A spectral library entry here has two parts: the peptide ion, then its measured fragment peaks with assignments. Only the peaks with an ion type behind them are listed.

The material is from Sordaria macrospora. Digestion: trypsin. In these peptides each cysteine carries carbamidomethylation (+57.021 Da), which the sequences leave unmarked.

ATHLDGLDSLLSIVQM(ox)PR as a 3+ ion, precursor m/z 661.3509
<pre>
1205.614: 35 b12-H2O;
1136.597: 5 b11;
1023.517: 48 b10;
1005.499: 50 b10-H2O;
995.511: 7 a10;
959.527: 21 y8;
910.426: 67 b9;
895.540: 29 y8-CH4SO;
892.410: 76 b9-H2O;
846.450: 100 y7;
823.393: 35 b8;
782.452: 75 y7-CH4SO;
759.411: 28 y6;
708.368: 21 b7;
695.417: 26 y6-CH4SO;
646.334: 100 y5;
595.285: 8 b6;
582.336: 57 y5-CH4SO;
547.266: 66 y4;
538.265: 12 b5;
483.267: 30 y4-CH4SO;
423.236: 10 b4;
419.206: 17 y3;
355.207: 3 y3-CH4SO;
310.152: 11 b3;
286.139: 2 int(LDG);
272.171: 22 y2;
255.145: 8 y2-NH3;
228.135: 4 int(VQ);
201.124: 16 int(SL);
175.119: 6 y1;
173.129: 18 int(SL-CO)
</pre>
Estimated confidence: almost certain, 99%